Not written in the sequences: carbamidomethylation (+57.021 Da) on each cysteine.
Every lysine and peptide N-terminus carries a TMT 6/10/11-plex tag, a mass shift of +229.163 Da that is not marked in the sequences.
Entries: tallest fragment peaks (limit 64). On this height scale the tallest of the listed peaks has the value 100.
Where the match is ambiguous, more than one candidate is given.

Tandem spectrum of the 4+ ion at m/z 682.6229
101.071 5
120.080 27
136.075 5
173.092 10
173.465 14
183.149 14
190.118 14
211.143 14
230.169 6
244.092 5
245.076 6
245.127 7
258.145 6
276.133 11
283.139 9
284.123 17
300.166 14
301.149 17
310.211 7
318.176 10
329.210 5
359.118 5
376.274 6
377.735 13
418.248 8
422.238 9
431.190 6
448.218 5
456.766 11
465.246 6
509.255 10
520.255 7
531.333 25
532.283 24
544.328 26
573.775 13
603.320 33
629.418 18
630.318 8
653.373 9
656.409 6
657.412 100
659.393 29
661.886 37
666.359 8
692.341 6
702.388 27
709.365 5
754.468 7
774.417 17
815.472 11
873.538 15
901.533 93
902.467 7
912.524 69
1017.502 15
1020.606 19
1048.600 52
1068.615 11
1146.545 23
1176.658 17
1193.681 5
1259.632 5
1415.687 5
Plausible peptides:
1. TSIQDQDELSSLLGVPLVAGSVNR (0.99)
Modified residues: only the fixed ones
Cleavages seen: 14 of 23
Source protein: Eukaryotic translation initiation factor 6 (TIF6, G0S683)
Protein positions: 165-188
Protein's organism: Chaetomium thermophilum
Order not shown by the fragments: T1-S2, S10-L13, G14-V15, G20-R24
Ion assignments: {"532.283": "y5", "603.320": "y6", "702.388": "y7", "815.472": "y8", "912.524": "y9", "456.766": "y9++", "1068.615": "y11", "418.248": "b2", "531.333": "b3", "659.393": "b4", "774.417": "b5", "902.467": "b6", "1017.502": "b7", "1146.545": "b8", "1259.632": "b9", "1415.687": "b11-H2O", "283.139": "internal SVN-H2O", "301.149": "internal SVN", "310.211": "internal VPL", "359.118": "internal DQD", "101.071": "imm(Q)", "230.169": "cleaved tag"}

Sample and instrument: Sample organism: Thermochaetoides thermophila. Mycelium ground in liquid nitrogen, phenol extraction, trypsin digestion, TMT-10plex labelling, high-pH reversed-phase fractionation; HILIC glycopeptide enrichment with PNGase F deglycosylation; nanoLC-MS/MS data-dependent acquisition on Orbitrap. Sample conditions: strain: CGMCC 3.17990; material: mycelium; medium: CCM medium; time: 3 days growth; temperature: 30, 50 and 55 °C mixed in one TMT set; fraction: 6. The proteins underwent trypsin digestion. The instrument in this experiment was Q Exactive Plus; ions were fragmented by HCD.